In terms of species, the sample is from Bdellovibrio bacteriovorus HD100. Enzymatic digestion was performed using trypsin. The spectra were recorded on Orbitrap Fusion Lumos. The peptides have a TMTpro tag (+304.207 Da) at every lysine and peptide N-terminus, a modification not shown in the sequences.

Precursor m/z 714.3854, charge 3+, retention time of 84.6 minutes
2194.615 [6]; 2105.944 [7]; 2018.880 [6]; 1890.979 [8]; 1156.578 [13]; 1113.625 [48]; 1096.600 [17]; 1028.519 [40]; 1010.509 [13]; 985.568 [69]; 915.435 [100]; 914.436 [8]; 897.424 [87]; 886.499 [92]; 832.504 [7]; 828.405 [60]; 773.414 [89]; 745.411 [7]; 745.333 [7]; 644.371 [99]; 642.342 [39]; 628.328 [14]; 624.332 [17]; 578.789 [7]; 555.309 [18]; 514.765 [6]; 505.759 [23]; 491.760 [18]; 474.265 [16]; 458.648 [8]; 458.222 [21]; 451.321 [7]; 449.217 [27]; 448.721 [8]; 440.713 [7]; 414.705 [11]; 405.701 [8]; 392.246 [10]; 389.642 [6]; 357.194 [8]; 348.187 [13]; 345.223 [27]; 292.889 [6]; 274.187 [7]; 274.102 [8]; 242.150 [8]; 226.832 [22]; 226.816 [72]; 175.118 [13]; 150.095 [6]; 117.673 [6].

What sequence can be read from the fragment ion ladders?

Precursor neutral mass is 2140.134 Da (m/z 714.3854, charge state 3+).

In the y series, reading runs from the C-terminus and begins at water plus a proton (19.018):
y1 175.118: +156.100 = R
y2 274.187: +99.069 = V
y3 345.223: +71.036 = A
y4 474.265: +129.042 = E
y6 644.371: +170.106 = a gap that could be A + V, or G + L/I
y7 773.414: +129.043 = E
y8 886.499: +113.085 = L/I
y9 985.568: +99.069 = V
y10 1113.625: +128.057 = Q
Mass difference, last y ion to MH+: 1027.52 = residues left unassigned

Stepping through the b ions from the N-terminus, beginning from a proton (1.007):
b1 392.246: +391.239 = S with the terminal +304.21
b2 555.309: +163.063 = Y
b3 642.342: +87.033 = S
b? 828.405: +186.063 = a gap that could be W, or A + D, or E + G
b? 915.435: +87.030 = S
b? 1028.519: +113.084 = L/I
b? 1156.578: +128.059 = Q

The steps fix SYS[186.063 Da]SLQVLE[170.106 Da]EAVR, where a mass stands for residues that they leave open. L = Leu or Ile.

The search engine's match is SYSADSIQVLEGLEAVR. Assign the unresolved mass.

186.063: AD, 186.064 by calculation
170.106: GL, 170.106 by calculation
Its calculated mass is 2140.134 Da, and the precursor gives 2140.134.

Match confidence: 0.99
Labelled peaks: y1 at 175.12, y2 at 274.19, y3 at 345.22, y4 at 474.27, y6 at 644.37, y7 at 773.41, y8 at 886.50, y9 at 985.57, y10 at 1113.63, b1 at 392.25, b2 at 555.31, b3 at 642.34, b5 at 828.41, b6 at 915.44, b7 at 1028.52, b8 at 1156.58, y10-NH3 at 1096.60, b3-H2O at 624.33, b6-H2O at 897.42, b7-H2O at 1010.51, int IQ at 242.15, int SAD at 274.10